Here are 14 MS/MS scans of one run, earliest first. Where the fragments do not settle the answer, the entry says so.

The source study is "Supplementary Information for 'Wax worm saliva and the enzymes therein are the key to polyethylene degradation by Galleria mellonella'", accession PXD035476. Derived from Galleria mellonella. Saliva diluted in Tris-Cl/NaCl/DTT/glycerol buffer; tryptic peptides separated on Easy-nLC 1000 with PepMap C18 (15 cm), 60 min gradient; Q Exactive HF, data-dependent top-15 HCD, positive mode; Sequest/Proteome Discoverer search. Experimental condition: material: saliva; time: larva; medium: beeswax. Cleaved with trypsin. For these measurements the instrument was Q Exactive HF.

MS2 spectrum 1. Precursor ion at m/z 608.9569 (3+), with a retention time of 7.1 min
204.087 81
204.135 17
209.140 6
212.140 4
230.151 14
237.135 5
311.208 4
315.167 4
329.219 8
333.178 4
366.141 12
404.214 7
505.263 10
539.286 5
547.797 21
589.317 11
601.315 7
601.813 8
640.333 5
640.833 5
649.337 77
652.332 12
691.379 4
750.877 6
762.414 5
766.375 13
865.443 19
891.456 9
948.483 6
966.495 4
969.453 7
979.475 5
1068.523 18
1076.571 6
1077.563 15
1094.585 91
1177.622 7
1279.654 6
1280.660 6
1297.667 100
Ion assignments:
204.135 → y2+
333.178 → y3+
404.214 → y4+
505.263 → y5+
652.332 → y6+
766.375 → y7+
865.443 → y8+
230.151 → b2+
329.219 → b3+
691.379 → b6+
762.414 → b7+
891.456 → b8+
948.483 → b9+
315.167 → y3-H2O+
212.140 → b2-H2O+
311.208 → b3-H2O+
204.087 → ox HexNAc
366.141 → ox HexHexNAc
547.797 → Y0++
649.337 → Y1++
750.877 → Y2++
1094.585 → Y0+
1297.667 → Y1+
Proposed peptide: TKVN[Glycan:HexNAc2Hex2]FTAEGK, 90%
Elemental formula: C76H125N15O36
Calculated monoisotopic mass: 1823.8412 Da
Precursor neutral mass: 1823.849 Da
Order not fixed by the main ion series: T1-K2

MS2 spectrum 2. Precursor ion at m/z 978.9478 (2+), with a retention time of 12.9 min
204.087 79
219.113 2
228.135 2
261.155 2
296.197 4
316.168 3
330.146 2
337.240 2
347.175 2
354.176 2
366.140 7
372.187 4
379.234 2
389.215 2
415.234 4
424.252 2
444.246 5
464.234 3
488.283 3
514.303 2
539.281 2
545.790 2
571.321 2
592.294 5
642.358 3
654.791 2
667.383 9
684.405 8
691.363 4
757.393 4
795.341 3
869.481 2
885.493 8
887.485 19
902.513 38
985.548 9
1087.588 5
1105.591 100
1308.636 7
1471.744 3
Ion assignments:
261.155 → y2+
389.215 → y3+
488.283 → y4+
684.405 → y6+
219.113 → b2+
316.168 → b3+
415.234 → b4+
514.303 → b5+
642.358 → b6+
372.187 → y3-NH3+
667.383 → y6-NH3+
204.087 → ox HexNAc
366.140 → ox HexHexNAc
902.513 → Y0+
1105.591 → Y1+
228.135 → VQ internal
296.197 → PVV internal
Proposed peptide: AFPVVQN[Glycan:HexNAc2Hex4]K, 90%
Elemental formula: C82H133N13O41
Calculated monoisotopic mass: 1955.8722 Da
Precursor neutral mass: 1955.881 Da
Order not fixed by the main ion series: A1-F2, N7-K8

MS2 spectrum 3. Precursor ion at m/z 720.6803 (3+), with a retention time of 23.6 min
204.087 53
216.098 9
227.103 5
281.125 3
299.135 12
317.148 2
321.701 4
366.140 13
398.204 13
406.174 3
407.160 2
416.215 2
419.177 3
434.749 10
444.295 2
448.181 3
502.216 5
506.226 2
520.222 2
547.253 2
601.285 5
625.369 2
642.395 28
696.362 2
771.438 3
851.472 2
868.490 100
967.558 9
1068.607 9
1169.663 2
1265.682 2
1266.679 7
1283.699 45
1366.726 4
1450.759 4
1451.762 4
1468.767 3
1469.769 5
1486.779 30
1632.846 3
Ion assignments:
444.295 → y4+
642.395 → y6+
321.701 → y6++
771.438 → y7+
868.490 → y8+
434.749 → y8++
967.558 → y9+
1068.607 → y10+
1169.663 → y11+
216.098 → b2+
317.148 → b3+
416.215 → b4+
625.369 → y6-NH3+
851.472 → y8-NH3+
299.135 → b3-H2O+
398.204 → b4-H2O+
204.087 → ox HexNAc
366.140 → ox HexHexNAc
1283.699 → Y0+
1486.779 → Y1+
1632.846 → Y1+Fuc+
227.103 → PE internal
Proposed peptide: N[Glycan:HexNAc2Hex2Fuc1]TTVPEPTGIVR, 90%
Elemental formula: C89H150N18O43
Calculated monoisotopic mass: 2159.0104 Da
Precursor neutral mass: 2159.019 Da
Order not fixed by the main ion series: P7-T8, G9-R12

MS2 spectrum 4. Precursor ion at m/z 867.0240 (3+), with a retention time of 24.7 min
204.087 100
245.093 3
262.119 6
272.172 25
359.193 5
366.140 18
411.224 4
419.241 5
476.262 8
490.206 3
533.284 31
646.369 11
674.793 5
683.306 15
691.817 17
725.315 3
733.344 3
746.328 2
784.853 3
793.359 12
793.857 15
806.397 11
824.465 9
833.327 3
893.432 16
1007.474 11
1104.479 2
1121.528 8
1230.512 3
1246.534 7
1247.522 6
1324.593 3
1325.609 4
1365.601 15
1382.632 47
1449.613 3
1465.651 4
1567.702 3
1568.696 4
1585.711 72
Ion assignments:
272.172 → y2+
419.241 → y3+
476.262 → y4+
533.284 → y5+
646.369 → y6+
806.397 → y7+
893.432 → y8+
1007.474 → y9+
1121.528 → y10+
262.119 → b2+
490.206 → b4+
245.093 → b2-NH3+
833.327 → b7-NH3+
204.087 → ox HexNAc
366.140 → ox HexHexNAc
691.817 → Y0++
793.359 → Y1++
1382.632 → Y0+
1585.711 → Y1+
793.857 → Y1++ isotope
Proposed peptide: FNNNSC[Carbamidomethyl]LGGFPR plus an N-glycan of composition HexNAc2Hex5 (+1216.423 Da), site not determined, 90%
Precursor neutral mass: 2598.050 Da

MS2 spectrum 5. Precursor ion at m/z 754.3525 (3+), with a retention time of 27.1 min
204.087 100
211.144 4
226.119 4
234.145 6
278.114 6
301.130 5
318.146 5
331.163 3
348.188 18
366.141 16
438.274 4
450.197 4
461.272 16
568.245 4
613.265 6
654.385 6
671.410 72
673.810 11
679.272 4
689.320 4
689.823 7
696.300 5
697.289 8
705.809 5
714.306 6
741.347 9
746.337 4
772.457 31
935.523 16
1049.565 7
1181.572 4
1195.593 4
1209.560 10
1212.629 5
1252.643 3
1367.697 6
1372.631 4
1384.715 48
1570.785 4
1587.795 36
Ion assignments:
234.145 → y2+
348.188 → y3+
461.272 → y4+
671.410 → y6+
772.457 → y7+
935.523 → y8+
1049.565 → y9+
1212.629 → y10+
450.197 → b4+
613.265 → b5+
714.306 → b6+
331.163 → y3-NH3+
654.385 → y6-NH3+
1195.593 → y10-NH3+
318.146 → b3-H2O+
696.300 → b6-H2O+
697.289 → b6-NH3+
204.087 → ox HexNAc
366.141 → ox HexHexNAc
1384.715 → Y0+
1587.795 → Y1+
211.144 → PI internal
278.114 → YN internal
438.274 → PIIN internal
Proposed peptide: ATYNYTPIINSK, glycosylated (about 876 Da of glycan, composition uncertain), 90%
Precursor neutral mass: 2260.036 Da

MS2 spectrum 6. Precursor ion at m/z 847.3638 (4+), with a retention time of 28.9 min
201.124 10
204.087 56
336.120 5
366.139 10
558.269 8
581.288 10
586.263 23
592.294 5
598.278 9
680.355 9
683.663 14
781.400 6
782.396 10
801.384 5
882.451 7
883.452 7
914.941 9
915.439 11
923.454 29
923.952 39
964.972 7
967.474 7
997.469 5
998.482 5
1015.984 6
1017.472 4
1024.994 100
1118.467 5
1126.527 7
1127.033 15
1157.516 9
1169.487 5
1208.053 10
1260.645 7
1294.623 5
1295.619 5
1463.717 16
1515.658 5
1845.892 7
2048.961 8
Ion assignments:
1260.645 → y11+
336.120 → b3+
586.263 → b5+
782.396 → b7+
598.278 → b10++
1294.623 → b11+
558.269 → a5+
204.087 → ox HexNAc
366.139 → ox HexHexNAc
683.663 → Y1+++
923.454 → Y0++
1024.994 → Y1++
1126.527 → Y2++
1845.892 → Y0+
2048.961 → Y1+
923.952 → Y0++ isotope
1127.033 → Y2++ isotope
1295.619 → b11+ isotope
Proposed peptide: DYGLHPVFHEVYGAN[Glycan:HexNAc2Hex7]K, 90%
Elemental formula: C144H216N24O69
Calculated monoisotopic mass: 3385.4131 Da
Precursor neutral mass: 3385.426 Da
Order not fixed by the main ion series: D1-G3, L4-H5, P6-V7, F8-E10, Y12-K16

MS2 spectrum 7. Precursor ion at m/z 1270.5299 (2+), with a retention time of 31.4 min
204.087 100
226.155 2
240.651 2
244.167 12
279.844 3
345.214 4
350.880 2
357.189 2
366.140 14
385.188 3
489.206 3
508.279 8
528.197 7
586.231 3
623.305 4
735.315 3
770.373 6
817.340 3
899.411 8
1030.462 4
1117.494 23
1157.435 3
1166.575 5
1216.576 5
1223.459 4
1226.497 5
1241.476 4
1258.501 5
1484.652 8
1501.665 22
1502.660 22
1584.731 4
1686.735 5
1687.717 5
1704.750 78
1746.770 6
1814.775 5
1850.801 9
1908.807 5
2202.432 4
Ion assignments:
244.167 → y2+
345.214 → y3+
508.279 → y4+
623.305 → y5+
770.373 → y6+
899.411 → y7+
1030.462 → y8+
1117.494 → y9+
1216.576 → y10+
385.188 → b4+
1258.501 → b11+
226.155 → y2-H2O+
586.231 → b6-NH3+
1241.476 → b11-NH3+
357.189 → a4+
204.087 → ox HexNAc
366.140 → ox HexHexNAc
528.197 → ox Hex2HexNAc
1501.665 → Y0+
1704.750 → Y1+
1850.801 → Y1+Fuc+
1502.660 → Y0+ isotope
Proposed peptide: GNN[Glycan:HexNAc2Hex3Fuc1]VSMEFDYTPK, 90%
Elemental formula: C105H162N18O52S
Calculated monoisotopic mass: 2539.0306 Da
Precursor neutral mass: 2539.045 Da
Order not fixed by the main ion series: G1-N3, P12-K13

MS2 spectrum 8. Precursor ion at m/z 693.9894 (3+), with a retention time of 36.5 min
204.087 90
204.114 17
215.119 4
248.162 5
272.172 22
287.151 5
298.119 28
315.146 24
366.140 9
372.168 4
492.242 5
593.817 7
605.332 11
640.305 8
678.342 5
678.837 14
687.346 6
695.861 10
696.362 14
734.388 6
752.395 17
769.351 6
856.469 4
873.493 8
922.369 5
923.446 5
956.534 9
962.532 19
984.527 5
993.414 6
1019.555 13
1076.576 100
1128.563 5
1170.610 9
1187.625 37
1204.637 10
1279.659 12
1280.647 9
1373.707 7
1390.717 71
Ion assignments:
873.493 → y8+
315.146 → b2+
372.168 → b3+
856.469 → y8-NH3+
984.527 → y9-NH3+
298.119 → b2-NH3+
287.151 → a2+
204.087 → ox HexNAc
366.140 → ox HexHexNAc
695.861 → Y1++
1187.625 → Y0+
1390.717 → Y1+
696.362 → Y1++ isotope
Proposed peptide: WQGGPIFLN[Glycan:HexNAc2Hex3]R, 90%
Elemental formula: C90H138N18O38
Calculated monoisotopic mass: 2078.9419 Da
Precursor neutral mass: 2078.946 Da
Order not fixed by the main ion series: W1-Q2, G4-R10

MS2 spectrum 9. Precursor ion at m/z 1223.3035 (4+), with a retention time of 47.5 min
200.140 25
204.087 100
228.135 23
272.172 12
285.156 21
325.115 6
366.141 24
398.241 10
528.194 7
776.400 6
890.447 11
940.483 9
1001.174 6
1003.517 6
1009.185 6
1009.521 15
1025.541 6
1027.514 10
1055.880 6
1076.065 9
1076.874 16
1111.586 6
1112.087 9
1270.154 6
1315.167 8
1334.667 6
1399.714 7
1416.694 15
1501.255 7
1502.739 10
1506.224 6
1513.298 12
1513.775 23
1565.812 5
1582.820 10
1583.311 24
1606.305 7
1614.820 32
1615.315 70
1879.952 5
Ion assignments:
272.172 → y2+
776.400 → y6+
890.447 → y7+
1027.514 → y8+
1879.952 → y15+
940.483 → y15++
1025.541 → y17++
1076.065 → y18++
1111.586 → y19++
1399.714 → y24++
228.135 → b2+
285.156 → b3+
398.241 → b4+
1565.812 → y13-CH4SO+
200.140 → a2+
204.087 → ox HexNAc
366.141 → ox HexHexNAc
528.194 → ox Hex2HexNAc
1009.185 → Y0+++
1076.874 → Y1+++
1513.298 → Y0++
1614.820 → Y1++
1009.521 → Y0+++ isotope
1112.087 → y19++ isotope
1615.315 → Y1++ isotope
Proposed peptide: NIGLYEN[Glycan:HexNAc2Hex9]ATAVHLTIQM[Oxidation]LHNNYQVPR, 90%
Elemental formula: C203H325N41O95S
Calculated monoisotopic mass: 4889.1581 Da
Precursor neutral mass: 4889.185 Da
Order not fixed by the main ion series: N1-I2, Y5-N7, A10-V11, H12-L18, N21-V24, P25-R26

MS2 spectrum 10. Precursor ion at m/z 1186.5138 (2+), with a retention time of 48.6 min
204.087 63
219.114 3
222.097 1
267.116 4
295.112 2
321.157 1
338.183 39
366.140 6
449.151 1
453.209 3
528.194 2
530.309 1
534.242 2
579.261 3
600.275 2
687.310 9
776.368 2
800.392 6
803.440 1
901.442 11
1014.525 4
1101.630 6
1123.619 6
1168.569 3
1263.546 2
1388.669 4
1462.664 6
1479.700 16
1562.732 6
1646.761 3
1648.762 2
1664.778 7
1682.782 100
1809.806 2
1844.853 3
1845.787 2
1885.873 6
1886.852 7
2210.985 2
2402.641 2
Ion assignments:
338.183 → y2+
453.209 → y3+
600.275 → y4+
687.310 → y5+
800.392 → y6+
901.442 → y7+
1014.525 → y8+
295.112 → b2+
579.261 → b5+
321.157 → y2-NH3+
1168.569 → y10-NH3+
449.151 → b4-NH3+
776.368 → b7-NH3+
267.116 → a2+
204.087 → ox HexNAc
366.140 → ox HexHexNAc
528.194 → ox Hex2HexNAc
1479.700 → Y0+
1682.782 → Y1+
1885.873 → Y2+
Proposed peptide: YMGN[Glycan:HexNAc2Hex3]LTLSFDYR, 90%
Elemental formula: C101H154N18O45S
Calculated monoisotopic mass: 2371.0036 Da
Precursor neutral mass: 2371.013 Da
Order not fixed by the main ion series: Y1-M2, G3-N4, Y11-R12

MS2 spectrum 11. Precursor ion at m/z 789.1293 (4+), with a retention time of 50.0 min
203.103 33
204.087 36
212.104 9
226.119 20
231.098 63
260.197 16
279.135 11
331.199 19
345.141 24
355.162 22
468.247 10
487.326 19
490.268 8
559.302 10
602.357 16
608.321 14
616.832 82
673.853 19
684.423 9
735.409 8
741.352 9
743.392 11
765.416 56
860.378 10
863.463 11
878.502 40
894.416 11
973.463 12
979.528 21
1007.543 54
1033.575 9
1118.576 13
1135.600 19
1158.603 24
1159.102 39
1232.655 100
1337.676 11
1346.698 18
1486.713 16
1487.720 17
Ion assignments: nothing assigned
Proposed peptide: no confident match
Precursor neutral mass: 3152.488 Da

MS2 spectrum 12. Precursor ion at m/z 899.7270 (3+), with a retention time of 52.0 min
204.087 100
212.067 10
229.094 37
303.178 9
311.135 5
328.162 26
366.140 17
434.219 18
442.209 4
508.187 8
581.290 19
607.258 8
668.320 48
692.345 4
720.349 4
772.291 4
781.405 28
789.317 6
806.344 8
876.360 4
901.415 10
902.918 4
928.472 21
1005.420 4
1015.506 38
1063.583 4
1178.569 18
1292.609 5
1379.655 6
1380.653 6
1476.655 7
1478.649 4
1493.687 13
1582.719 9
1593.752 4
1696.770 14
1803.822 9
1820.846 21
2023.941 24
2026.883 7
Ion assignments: nothing assigned
Proposed peptide: no confident match
Precursor neutral mass: 2696.159 Da

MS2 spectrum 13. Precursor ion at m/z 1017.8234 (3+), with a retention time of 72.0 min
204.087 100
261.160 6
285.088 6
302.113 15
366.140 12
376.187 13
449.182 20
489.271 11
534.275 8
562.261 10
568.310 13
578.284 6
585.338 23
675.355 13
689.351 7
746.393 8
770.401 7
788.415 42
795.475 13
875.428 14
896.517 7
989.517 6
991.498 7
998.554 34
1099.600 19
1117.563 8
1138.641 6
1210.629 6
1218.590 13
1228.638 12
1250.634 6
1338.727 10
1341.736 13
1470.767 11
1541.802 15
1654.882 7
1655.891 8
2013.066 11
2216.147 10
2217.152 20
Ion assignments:
261.160 → y2+
585.338 → y5+
795.475 → y7+
896.517 → y8+
1138.641 → y10+
1338.727 → y12+
302.113 → b2+
449.182 → b3+
562.261 → b4+
675.355 → b5+
746.393 → b6+
875.428 → b7+
1117.563 → b9+
1218.590 → b10+
568.310 → y5-NH3+
534.275 → a4+
204.087 → ox HexNAc
366.140 → ox HexHexNAc
2013.066 → Y0+
2216.147 → Y1+
376.187 → DFL internal
489.271 → DFLL internal
2217.152 → Y1+ isotope
Proposed peptide: WDFLLAELETPLPLNNK with an N-glycan of about 1038 Da, composition not settled, 90%
Precursor neutral mass: 3050.448 Da

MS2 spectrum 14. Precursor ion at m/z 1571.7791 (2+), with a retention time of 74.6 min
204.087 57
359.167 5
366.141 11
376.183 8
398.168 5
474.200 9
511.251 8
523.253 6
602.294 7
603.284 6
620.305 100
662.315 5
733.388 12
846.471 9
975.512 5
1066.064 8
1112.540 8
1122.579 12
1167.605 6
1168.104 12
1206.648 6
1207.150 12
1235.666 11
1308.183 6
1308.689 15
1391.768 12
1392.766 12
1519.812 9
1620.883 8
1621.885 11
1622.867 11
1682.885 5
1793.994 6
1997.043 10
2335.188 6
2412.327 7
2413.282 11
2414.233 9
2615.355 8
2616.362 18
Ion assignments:
376.183 → y3+
523.253 → y4+
620.305 → y5+
733.388 → y6+
846.471 → y7+
975.512 → y8+
1122.579 → y9+
1235.666 → y10+
1391.768 → y12+
1519.812 → y13+
1620.883 → y14+
1066.064 → y19++
602.294 → y5-H2O+
603.284 → y5-NH3+
662.315 → b7-NH3+
204.087 → ox HexNAc
366.141 → ox HexHexNAc
1206.648 → Y0++
1308.183 → Y1++
2412.327 → Y0+
2615.355 → Y1+
398.168 → PEGN internal
474.200 → PFND internal
511.251 → PEGNI internal
1207.150 → Y0++ isotope
1308.689 → Y1++ isotope
1392.766 → y12+ isotope
1621.885 → y14+ isotope
2616.362 → Y1+ isotope
Proposed peptide: APIPEGN[Glycan:HexNAc2Hex2]ITQGVIFELLPFNDK, 90%
Elemental formula: C140H220N28O53
Calculated monoisotopic mass: 3141.5381 Da
Precursor neutral mass: 3141.544 Da
Order not fixed by the main ion series: A1-I3, P4-I8, G11-V12, N20-K22